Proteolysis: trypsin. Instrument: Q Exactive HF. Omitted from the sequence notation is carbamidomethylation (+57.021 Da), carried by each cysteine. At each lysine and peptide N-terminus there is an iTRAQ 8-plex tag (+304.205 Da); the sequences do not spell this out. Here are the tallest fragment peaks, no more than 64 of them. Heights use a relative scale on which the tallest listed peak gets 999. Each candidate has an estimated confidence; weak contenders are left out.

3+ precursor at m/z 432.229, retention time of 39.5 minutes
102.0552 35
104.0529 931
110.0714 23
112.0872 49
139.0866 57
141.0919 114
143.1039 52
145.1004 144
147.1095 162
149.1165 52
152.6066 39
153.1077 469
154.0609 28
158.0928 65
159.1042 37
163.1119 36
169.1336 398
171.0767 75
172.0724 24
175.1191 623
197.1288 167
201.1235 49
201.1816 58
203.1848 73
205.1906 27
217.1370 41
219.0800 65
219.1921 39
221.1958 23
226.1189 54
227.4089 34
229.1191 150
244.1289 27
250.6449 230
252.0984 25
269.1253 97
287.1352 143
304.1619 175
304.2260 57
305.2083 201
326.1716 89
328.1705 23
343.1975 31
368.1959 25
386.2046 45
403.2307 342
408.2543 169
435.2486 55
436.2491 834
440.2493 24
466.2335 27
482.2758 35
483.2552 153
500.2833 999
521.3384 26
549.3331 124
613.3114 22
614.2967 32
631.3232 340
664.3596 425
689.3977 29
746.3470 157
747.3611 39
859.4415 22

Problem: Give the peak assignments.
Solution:
m/z 175.1191: y1 +R
m/z 304.1619: y2 +E
m/z 403.2307: y3 +V
m/z 500.2833: y4 +P
m/z 250.6449: y4++
m/z 631.3232: y5 +M
m/z 746.3470: y6 +D
m/z 859.4415: y7 +I
m/z 436.2491: b1 +M
m/z 549.3331: b2 +I
m/z 664.3596: b3 +D
m/z 158.0928: y1-NH3
m/z 287.1352: y2-NH3
m/z 386.2046: y3-NH3
m/z 482.2758: y4-H2O
m/z 483.2552: y4-NH3
m/z 613.3114: y5-H2O
m/z 614.2967: y5-NH3
m/z 408.2543: a1
m/z 521.3384: a2
m/z 169.1336: int PV-CO
m/z 197.1288: int PV
m/z 201.1235: int ID-CO
m/z 229.1191: int ID
m/z 326.1716: int PVE
m/z 328.1705: int MPV
m/z 102.0552: immonium E
m/z 104.0529: immonium M
m/z 112.0872: immonium R-NH3

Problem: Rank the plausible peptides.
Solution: {"MIDMPVER": "99%"}

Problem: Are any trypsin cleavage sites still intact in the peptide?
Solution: Count: 0.

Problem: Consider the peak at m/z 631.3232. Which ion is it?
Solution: m/z 631.3232: y5, the last 5 residues (MPVER), charge 1+.